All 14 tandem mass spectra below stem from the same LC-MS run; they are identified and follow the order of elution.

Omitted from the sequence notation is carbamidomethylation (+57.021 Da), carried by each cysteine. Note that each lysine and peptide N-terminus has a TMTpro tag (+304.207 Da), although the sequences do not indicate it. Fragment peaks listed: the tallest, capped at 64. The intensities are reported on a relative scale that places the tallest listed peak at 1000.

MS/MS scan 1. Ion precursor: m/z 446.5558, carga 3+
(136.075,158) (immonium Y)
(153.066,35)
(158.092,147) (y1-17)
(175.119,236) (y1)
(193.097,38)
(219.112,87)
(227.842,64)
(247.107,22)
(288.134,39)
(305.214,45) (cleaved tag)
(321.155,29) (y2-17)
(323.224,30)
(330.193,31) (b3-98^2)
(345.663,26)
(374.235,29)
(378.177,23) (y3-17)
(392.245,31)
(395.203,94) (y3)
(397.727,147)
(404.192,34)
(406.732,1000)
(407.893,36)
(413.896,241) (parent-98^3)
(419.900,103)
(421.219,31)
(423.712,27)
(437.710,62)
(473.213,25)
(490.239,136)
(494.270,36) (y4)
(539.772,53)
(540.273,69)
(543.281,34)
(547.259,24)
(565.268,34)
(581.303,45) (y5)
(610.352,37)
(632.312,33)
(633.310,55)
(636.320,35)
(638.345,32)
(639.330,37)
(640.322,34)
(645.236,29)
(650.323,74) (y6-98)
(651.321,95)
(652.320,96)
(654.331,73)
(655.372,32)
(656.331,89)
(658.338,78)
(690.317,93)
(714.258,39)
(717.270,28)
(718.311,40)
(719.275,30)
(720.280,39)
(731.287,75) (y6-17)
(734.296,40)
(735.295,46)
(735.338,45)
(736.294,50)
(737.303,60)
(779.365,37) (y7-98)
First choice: RES[Phospho]SVGYR
Estimated confidence: confident

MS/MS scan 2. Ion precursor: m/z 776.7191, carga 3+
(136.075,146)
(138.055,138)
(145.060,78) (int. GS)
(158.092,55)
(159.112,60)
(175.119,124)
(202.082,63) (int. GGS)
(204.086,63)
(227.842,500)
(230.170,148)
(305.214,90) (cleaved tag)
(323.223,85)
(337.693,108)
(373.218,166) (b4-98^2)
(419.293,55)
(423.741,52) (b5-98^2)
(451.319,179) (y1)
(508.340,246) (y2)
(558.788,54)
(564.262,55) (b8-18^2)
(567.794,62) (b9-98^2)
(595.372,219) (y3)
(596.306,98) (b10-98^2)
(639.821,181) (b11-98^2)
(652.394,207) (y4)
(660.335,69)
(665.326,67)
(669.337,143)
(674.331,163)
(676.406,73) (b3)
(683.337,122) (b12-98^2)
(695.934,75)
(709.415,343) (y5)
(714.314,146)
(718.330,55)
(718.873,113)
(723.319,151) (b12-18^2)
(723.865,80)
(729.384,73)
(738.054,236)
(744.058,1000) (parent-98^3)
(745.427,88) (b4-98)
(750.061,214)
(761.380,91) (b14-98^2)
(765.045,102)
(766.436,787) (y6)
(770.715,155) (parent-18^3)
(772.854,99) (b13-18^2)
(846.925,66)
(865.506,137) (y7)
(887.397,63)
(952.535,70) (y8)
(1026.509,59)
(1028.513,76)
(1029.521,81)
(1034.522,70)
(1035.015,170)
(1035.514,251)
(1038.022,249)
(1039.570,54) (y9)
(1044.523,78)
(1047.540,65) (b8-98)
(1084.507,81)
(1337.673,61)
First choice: RTNS[Phospho]TGGSSGSSVGGGSGK
Estimated confidence: fairly confident

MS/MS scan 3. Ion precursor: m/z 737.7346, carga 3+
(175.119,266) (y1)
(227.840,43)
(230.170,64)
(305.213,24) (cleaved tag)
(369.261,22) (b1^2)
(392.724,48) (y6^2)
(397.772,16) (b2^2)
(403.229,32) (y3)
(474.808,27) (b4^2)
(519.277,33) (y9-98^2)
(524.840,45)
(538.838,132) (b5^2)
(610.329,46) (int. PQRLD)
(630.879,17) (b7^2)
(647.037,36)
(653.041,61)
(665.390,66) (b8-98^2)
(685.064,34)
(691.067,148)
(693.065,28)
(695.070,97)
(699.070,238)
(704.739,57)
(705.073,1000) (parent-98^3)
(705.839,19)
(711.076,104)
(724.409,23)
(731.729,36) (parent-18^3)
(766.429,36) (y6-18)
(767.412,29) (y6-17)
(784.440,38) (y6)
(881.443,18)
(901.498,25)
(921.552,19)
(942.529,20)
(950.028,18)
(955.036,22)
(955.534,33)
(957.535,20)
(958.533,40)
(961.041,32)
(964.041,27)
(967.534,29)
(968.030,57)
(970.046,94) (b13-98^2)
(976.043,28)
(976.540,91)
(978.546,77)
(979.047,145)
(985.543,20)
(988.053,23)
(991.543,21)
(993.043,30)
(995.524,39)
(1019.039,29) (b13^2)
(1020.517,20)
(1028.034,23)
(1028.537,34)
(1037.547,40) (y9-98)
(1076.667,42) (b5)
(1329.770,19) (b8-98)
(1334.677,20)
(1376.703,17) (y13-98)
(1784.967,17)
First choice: KGPGQPSS[Phospho]PQRLDR
Estimated confidence: confident

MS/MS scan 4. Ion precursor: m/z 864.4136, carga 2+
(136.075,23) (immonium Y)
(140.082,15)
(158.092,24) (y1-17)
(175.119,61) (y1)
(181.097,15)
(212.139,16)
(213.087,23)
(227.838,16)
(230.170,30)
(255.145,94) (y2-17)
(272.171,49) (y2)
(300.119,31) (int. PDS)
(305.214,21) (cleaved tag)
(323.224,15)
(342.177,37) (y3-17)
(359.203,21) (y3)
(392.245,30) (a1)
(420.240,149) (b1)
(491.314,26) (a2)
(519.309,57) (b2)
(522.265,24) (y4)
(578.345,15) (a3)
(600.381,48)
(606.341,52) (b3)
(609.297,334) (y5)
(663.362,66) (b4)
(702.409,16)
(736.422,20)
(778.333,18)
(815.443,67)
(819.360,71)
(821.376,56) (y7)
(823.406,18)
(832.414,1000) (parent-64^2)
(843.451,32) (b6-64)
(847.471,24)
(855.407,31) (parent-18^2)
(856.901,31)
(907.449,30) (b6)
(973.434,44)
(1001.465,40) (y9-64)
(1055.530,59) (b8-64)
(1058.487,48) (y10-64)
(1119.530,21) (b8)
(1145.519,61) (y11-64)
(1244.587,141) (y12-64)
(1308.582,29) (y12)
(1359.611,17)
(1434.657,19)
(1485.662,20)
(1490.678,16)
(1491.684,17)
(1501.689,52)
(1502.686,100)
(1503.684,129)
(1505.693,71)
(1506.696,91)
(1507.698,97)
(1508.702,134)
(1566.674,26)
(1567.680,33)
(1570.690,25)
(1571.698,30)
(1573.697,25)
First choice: DVSGPM[Oxidation]PDSYSPR
Estimated confidence: confident

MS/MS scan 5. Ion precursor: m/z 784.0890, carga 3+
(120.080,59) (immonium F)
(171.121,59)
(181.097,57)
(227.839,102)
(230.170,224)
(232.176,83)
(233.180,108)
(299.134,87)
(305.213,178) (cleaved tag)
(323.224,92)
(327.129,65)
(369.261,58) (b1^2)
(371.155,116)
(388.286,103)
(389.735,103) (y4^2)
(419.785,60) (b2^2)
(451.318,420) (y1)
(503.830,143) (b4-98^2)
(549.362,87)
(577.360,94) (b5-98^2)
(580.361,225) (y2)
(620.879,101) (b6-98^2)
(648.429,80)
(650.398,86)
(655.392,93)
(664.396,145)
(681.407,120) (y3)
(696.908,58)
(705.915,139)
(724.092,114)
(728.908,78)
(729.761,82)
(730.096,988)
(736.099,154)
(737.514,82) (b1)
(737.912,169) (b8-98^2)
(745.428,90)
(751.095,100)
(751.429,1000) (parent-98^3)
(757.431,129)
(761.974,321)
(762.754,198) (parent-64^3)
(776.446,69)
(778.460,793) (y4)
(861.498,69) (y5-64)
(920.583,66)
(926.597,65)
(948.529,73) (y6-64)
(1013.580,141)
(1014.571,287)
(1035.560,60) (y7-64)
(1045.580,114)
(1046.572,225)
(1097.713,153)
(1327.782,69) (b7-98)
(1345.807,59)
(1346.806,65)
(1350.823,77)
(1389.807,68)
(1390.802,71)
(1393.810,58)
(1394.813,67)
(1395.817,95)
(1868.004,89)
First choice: KTVS[Phospho]FSSM[Oxidation]PTEK
Estimated confidence: confident

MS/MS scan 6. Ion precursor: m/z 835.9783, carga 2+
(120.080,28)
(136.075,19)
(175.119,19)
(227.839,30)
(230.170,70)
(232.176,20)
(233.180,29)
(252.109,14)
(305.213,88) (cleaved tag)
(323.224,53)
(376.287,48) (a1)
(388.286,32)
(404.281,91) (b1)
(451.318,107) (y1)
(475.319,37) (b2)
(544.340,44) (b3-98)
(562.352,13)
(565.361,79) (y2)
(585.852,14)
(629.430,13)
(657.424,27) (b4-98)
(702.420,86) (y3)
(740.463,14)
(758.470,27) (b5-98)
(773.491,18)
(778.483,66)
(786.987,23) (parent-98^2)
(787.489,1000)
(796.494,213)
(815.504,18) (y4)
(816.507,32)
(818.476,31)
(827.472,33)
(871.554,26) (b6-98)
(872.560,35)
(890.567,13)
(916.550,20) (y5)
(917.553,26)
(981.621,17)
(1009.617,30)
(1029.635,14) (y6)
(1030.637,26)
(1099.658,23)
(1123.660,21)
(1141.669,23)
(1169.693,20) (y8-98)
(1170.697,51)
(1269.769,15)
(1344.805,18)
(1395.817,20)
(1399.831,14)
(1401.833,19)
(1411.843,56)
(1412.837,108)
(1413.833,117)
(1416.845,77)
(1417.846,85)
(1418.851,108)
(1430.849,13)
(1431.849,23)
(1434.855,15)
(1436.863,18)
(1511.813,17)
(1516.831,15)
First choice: VAS[Phospho]LTLHNK
Estimated confidence: confident

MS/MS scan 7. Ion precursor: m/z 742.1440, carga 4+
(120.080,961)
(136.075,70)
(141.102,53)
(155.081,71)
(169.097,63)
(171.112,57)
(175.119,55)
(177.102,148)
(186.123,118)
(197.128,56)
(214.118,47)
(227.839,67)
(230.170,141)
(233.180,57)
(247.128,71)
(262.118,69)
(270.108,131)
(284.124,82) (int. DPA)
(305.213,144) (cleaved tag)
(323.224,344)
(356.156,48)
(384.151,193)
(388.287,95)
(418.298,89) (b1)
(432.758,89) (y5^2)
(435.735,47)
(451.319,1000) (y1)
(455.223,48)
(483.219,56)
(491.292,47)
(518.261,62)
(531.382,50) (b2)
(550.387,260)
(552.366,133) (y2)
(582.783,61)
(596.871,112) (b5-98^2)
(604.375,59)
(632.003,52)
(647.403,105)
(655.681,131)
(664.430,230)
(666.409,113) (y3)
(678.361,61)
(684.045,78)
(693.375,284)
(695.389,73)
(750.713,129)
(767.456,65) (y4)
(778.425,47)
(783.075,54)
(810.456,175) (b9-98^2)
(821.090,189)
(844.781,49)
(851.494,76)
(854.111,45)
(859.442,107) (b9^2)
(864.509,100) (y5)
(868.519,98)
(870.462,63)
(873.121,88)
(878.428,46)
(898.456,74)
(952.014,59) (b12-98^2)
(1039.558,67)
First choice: ILCKS[Phospho]PQSDPADTPTNTK
Estimated confidence: fairly confident

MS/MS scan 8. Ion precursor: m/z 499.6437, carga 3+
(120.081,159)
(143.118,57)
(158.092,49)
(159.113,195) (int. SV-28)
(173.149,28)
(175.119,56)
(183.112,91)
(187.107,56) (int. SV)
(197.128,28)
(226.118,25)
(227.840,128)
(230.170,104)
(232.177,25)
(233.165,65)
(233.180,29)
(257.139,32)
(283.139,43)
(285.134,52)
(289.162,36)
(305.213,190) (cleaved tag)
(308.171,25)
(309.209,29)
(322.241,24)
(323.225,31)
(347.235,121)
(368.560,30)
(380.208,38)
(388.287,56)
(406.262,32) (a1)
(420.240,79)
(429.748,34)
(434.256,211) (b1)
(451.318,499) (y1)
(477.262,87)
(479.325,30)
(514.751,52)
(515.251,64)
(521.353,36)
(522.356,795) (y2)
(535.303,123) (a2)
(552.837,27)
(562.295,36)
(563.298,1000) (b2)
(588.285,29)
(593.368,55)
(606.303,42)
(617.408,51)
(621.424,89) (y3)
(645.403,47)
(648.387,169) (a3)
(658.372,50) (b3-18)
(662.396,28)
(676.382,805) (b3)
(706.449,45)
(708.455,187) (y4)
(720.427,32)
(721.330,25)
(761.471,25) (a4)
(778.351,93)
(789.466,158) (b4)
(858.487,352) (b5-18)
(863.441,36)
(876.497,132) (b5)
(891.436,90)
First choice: EEILSVAK
Estimated confidence: confident

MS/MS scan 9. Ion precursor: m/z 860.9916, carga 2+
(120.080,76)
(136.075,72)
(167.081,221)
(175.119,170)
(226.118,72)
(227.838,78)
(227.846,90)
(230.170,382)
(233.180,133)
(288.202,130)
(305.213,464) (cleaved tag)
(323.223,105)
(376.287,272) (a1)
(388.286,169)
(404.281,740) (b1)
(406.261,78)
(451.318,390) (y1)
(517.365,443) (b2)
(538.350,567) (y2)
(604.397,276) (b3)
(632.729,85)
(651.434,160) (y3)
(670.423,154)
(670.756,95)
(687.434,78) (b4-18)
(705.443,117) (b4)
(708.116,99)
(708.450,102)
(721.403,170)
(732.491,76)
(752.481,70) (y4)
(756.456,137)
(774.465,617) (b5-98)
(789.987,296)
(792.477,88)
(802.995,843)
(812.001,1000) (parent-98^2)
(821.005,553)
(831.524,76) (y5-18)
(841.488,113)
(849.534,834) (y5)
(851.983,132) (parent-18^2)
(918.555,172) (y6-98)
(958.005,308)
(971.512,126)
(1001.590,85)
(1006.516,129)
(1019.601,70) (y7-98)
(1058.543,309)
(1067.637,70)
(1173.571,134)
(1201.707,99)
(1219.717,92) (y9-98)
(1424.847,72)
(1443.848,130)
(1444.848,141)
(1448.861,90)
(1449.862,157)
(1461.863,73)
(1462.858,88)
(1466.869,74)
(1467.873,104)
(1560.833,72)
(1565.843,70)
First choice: VLSTS[Phospho]PTISK
Estimated confidence: confident

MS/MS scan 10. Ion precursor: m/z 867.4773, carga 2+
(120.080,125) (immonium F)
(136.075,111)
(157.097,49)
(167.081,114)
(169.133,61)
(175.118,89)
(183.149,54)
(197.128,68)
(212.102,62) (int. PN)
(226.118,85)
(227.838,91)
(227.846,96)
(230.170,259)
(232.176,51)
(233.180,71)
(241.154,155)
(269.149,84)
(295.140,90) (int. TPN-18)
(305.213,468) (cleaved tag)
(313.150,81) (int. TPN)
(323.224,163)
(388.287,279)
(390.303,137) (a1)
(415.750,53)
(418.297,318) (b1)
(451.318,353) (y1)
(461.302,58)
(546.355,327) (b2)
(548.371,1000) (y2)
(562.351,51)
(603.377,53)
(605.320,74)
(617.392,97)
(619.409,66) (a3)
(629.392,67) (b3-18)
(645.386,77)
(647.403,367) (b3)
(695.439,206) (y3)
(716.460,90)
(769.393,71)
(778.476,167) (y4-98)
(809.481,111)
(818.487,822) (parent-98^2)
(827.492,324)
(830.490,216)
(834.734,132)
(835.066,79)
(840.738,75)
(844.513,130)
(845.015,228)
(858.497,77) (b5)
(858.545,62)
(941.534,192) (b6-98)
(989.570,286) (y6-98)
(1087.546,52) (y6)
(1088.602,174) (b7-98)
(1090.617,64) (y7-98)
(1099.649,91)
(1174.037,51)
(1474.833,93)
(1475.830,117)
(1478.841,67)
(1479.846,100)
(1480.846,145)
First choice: LQTPNT[Phospho]FPK
Estimated confidence: confident

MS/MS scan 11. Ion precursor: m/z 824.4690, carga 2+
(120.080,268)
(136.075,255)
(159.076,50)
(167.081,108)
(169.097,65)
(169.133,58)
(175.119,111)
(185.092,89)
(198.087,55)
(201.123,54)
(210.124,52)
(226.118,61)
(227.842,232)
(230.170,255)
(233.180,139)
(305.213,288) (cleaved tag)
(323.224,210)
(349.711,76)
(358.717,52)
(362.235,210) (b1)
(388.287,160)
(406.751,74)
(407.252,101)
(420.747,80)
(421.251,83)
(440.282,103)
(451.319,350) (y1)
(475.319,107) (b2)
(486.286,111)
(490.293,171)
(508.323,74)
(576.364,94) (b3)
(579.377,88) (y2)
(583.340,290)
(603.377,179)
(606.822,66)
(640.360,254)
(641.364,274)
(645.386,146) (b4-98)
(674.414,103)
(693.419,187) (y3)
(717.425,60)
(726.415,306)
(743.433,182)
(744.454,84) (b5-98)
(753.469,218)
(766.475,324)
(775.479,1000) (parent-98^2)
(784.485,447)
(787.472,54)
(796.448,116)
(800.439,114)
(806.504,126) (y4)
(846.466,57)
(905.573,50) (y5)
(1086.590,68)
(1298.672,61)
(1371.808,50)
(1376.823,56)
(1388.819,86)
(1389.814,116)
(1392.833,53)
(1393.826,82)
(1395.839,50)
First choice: GLTS[Phospho]VINQK
Estimated confidence: confident

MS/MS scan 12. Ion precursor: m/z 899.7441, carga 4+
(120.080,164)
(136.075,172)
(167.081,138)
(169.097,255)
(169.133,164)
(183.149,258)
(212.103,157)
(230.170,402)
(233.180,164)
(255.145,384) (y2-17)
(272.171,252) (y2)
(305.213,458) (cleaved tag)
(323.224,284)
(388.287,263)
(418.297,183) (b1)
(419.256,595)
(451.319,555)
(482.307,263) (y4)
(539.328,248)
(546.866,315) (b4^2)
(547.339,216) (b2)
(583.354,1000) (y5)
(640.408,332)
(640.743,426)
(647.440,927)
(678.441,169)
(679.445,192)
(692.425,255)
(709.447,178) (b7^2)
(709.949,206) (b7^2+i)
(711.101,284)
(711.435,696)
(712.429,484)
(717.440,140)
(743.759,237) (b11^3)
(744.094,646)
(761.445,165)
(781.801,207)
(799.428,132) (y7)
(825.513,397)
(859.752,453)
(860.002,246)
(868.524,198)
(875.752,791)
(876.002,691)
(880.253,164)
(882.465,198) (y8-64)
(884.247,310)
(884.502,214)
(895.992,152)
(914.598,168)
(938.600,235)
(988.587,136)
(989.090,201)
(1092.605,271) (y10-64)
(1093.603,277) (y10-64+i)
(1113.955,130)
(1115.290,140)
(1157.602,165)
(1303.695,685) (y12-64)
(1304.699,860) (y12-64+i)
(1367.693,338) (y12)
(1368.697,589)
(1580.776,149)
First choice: LELKPIDKS[Phospho]PDPNPIM[Oxidation]TDTPIPR
Estimated confidence: fairly confident

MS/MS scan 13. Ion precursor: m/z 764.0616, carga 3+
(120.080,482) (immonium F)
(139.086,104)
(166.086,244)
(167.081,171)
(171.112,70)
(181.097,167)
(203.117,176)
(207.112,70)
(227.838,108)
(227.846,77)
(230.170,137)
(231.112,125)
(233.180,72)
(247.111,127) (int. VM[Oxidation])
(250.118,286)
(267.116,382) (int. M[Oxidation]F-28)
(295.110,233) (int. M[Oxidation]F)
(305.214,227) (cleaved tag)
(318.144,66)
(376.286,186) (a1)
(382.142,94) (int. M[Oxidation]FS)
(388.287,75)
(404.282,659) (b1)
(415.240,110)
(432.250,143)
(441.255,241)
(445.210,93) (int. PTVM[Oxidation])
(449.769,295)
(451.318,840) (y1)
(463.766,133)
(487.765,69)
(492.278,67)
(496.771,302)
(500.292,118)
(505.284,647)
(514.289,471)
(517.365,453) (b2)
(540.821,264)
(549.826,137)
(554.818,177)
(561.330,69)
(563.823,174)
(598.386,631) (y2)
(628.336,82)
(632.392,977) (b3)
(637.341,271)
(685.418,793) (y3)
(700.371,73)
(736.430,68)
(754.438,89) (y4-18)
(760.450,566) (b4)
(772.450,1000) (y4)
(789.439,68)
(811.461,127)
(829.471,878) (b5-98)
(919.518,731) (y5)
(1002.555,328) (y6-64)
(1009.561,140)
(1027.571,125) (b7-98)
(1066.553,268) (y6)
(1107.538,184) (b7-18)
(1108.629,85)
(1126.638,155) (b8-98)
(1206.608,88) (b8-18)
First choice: VLDQS[Phospho]PTVM[Oxidation]FSSFK
Estimated confidence: confident

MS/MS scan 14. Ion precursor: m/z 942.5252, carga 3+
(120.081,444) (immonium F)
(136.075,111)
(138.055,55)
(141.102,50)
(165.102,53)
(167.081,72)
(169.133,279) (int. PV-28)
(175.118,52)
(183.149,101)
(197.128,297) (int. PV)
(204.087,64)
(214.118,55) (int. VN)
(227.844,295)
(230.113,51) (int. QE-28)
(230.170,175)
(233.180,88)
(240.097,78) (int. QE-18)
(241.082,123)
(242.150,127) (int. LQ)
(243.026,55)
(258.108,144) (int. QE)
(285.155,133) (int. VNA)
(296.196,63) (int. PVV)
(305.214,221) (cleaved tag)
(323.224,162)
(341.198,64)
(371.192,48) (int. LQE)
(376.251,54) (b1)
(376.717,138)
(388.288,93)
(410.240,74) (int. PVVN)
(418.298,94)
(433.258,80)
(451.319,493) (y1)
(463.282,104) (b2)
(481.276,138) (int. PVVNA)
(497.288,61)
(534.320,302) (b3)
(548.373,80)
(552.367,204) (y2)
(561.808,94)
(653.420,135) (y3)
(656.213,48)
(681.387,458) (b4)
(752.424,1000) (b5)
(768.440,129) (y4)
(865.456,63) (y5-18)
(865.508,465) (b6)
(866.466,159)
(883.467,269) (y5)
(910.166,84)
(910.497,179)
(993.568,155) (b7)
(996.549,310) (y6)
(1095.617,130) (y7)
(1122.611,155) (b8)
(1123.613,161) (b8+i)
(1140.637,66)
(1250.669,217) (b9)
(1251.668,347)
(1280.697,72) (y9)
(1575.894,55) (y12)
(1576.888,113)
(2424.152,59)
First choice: ASAFALQEQPVVNAVIDDTTK
Estimated confidence: confident

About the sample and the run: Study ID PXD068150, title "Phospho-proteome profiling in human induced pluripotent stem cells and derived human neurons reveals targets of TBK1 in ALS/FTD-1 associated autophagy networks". Sample organism: Homo sapiens. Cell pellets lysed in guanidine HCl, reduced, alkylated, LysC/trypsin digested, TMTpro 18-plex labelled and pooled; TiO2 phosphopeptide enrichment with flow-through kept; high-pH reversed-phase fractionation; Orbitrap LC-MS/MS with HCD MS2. Sample conditions: method: TMTpro 18-plex, Orbitrap HCD MS2. enzyme=trypsin. The fragments were produced by HCD.